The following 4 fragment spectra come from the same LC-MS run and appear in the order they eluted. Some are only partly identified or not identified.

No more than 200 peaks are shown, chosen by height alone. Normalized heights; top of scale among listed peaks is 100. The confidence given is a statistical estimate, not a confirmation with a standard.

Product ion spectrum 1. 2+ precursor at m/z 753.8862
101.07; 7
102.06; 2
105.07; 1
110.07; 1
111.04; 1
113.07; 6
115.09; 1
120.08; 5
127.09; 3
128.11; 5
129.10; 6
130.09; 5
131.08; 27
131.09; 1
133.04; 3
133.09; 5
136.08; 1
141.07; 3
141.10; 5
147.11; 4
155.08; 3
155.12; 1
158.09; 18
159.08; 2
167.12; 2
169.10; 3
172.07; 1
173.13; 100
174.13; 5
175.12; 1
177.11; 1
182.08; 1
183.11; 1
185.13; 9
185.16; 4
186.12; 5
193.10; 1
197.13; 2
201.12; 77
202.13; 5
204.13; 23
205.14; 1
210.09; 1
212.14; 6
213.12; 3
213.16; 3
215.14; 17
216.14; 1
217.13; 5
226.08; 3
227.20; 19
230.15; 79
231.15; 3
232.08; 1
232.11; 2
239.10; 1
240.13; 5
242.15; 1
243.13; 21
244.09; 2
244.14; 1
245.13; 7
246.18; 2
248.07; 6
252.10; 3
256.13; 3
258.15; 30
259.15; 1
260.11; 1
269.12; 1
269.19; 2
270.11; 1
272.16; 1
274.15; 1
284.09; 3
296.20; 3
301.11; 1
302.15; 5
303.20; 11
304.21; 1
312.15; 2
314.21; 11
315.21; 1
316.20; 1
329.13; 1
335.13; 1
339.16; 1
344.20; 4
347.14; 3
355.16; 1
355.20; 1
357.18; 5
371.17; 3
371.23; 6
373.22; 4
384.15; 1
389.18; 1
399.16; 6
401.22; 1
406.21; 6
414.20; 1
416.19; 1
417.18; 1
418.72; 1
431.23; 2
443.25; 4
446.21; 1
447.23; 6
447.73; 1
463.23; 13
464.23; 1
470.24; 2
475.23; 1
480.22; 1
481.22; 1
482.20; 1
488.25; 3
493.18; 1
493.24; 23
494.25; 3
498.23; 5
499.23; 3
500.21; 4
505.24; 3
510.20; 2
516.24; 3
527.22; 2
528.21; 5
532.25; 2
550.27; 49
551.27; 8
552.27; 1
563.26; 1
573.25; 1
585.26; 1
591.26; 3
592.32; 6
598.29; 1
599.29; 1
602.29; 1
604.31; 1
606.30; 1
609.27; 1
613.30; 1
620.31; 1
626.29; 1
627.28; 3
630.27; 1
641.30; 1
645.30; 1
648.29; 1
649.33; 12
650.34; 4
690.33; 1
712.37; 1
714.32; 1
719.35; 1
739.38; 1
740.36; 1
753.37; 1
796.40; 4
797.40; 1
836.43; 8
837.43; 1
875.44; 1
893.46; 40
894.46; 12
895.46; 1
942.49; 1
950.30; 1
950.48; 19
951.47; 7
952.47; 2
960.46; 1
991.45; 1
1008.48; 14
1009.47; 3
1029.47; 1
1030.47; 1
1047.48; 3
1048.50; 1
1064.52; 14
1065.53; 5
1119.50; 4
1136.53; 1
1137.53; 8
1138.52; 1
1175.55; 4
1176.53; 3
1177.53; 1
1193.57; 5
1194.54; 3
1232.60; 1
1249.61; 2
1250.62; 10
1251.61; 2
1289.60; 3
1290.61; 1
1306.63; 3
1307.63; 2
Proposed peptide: unidentified

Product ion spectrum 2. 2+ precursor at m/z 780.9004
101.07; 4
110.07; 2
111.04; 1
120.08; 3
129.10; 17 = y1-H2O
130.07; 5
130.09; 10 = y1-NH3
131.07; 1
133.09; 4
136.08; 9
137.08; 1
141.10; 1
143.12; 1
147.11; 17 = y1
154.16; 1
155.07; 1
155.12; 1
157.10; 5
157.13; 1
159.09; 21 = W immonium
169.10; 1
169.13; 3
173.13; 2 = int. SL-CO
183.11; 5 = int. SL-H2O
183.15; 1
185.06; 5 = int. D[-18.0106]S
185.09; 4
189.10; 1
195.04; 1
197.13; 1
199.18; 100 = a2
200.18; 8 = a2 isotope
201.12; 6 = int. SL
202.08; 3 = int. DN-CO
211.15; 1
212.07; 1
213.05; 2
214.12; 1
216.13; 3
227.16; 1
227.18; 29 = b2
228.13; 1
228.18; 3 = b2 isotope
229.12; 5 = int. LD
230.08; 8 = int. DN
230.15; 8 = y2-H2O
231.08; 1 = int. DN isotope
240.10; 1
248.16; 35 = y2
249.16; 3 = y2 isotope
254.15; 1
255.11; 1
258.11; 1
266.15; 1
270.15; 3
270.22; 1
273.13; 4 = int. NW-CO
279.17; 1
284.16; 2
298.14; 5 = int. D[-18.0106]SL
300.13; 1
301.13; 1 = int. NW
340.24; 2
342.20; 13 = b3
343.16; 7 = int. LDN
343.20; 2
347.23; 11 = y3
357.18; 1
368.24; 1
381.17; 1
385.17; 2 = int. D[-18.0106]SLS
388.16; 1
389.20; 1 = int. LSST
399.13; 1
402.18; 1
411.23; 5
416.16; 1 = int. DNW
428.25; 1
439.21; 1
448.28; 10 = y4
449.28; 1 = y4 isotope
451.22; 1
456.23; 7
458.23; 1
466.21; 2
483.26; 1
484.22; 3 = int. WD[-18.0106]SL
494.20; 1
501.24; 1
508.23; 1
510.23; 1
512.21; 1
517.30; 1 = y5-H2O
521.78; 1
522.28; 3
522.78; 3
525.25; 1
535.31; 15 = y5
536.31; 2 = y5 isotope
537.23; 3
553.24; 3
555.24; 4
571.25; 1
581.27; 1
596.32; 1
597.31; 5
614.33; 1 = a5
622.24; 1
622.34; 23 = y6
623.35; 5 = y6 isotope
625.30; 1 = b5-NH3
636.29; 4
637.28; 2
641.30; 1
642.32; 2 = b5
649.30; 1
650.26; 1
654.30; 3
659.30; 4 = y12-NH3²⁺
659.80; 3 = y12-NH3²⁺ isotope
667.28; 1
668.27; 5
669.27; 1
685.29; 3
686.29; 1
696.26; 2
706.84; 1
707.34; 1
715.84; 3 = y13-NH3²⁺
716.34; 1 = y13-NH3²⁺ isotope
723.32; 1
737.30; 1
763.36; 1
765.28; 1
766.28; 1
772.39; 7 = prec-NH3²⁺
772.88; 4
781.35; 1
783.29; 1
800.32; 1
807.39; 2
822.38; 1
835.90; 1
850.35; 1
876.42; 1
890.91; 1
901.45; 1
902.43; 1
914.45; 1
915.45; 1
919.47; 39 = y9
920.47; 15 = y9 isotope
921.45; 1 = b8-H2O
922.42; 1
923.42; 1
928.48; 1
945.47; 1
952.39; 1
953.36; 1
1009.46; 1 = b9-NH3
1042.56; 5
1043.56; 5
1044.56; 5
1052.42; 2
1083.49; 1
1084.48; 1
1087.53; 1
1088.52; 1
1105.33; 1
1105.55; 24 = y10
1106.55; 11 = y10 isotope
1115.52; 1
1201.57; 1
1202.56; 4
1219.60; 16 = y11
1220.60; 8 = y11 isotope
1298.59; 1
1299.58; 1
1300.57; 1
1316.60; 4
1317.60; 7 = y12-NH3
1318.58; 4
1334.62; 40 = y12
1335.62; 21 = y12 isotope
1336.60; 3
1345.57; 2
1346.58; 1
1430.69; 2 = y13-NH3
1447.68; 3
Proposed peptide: LLDNWD[-18.0106]SLSSTVTK, 0.70 or LLDNWDS[-18.0106]LSSTVTK, 0.20
These differ only in where the modification sits.
Source protein: Apolipoprotein A-I (APOA1, P02648)

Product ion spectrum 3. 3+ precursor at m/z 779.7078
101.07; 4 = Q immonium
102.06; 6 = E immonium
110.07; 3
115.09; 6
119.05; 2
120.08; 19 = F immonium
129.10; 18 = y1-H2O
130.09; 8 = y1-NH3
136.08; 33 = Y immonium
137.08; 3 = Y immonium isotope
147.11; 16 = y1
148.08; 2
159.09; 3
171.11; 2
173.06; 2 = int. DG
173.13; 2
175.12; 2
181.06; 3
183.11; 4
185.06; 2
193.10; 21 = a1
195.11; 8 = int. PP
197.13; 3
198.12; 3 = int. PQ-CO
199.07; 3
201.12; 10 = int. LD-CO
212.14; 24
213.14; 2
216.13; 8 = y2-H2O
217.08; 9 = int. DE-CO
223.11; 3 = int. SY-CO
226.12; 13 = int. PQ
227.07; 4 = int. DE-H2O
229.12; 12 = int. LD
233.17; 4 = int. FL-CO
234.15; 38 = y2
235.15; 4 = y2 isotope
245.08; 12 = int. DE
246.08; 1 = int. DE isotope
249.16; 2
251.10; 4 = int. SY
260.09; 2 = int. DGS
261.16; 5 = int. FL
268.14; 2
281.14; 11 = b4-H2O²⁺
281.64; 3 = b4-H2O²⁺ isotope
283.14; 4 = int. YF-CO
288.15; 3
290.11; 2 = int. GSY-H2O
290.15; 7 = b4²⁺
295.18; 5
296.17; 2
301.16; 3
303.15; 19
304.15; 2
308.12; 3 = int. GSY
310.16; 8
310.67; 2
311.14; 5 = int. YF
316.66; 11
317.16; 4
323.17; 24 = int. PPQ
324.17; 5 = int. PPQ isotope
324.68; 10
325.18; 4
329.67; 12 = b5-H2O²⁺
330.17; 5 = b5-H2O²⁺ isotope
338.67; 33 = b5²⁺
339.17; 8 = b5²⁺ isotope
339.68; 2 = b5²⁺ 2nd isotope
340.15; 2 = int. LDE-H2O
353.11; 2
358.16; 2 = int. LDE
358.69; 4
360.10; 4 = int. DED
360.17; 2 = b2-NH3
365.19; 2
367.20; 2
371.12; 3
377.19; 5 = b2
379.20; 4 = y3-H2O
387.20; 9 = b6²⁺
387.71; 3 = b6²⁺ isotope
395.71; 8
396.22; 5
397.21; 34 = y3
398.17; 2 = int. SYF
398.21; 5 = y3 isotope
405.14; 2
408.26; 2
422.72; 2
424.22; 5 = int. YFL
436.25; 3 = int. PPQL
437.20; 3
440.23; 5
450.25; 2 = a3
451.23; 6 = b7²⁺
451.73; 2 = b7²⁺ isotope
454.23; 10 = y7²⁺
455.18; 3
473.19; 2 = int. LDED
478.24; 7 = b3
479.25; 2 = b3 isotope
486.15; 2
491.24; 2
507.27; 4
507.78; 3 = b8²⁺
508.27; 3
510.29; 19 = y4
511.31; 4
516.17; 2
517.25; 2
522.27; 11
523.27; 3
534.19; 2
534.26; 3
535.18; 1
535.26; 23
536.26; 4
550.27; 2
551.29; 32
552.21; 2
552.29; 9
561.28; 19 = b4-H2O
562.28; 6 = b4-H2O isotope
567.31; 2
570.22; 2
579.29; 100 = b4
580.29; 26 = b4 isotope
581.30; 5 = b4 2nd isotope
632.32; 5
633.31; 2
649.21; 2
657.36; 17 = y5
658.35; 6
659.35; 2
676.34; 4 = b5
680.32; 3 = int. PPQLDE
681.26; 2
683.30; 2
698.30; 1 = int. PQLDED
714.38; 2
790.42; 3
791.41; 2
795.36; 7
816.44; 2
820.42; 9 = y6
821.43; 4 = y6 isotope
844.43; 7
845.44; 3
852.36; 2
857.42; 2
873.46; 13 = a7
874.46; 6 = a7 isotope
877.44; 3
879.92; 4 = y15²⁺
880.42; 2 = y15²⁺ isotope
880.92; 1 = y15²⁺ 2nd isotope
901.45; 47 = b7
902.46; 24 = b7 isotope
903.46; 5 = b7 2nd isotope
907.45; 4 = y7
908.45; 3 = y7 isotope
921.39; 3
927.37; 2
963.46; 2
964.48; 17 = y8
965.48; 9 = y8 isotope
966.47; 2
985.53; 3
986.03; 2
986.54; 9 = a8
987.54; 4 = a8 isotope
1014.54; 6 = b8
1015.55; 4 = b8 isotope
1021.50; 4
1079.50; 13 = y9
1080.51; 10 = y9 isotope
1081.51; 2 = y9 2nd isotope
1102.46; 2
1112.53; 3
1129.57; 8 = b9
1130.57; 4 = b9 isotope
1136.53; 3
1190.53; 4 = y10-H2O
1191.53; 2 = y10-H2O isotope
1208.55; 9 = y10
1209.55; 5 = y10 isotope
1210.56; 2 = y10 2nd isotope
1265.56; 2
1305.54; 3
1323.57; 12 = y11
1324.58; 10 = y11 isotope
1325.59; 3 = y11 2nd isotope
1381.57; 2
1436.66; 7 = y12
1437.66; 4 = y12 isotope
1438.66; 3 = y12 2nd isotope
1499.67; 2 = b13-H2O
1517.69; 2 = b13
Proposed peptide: [+57.0215]-YRTTPPQLDEDGSYFLYSK, 0.75

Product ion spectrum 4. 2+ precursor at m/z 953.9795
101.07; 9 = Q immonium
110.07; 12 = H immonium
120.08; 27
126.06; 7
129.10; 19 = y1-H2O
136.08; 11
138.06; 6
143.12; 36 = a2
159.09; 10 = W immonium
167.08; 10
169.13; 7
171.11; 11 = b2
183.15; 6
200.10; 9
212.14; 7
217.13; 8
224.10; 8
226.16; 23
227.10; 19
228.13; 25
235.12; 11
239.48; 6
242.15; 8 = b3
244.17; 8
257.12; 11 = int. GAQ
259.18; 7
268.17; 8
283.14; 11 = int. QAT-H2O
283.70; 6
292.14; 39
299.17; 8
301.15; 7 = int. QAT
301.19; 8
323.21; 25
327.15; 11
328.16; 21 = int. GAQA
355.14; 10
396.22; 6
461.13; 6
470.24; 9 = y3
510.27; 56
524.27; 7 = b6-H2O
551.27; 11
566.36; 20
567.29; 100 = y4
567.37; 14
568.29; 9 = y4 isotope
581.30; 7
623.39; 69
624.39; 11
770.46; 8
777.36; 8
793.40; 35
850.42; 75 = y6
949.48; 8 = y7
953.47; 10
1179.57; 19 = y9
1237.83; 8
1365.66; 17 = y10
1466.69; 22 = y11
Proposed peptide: LGAQATWTEVPWPH[+57.0215]EK, 0.55 or LGAQATWTEVPWPHE[+57.0215]K, 0.20
These differ only in where the modification sits.

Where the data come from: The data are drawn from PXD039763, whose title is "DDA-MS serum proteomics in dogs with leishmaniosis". This one is from Canis lupus familiaris. Conditions of this sample: material: serum; extract: SCX elution 100 mM NH4HCO3. Digestion: trypsin. Source instrument: Q Exactive.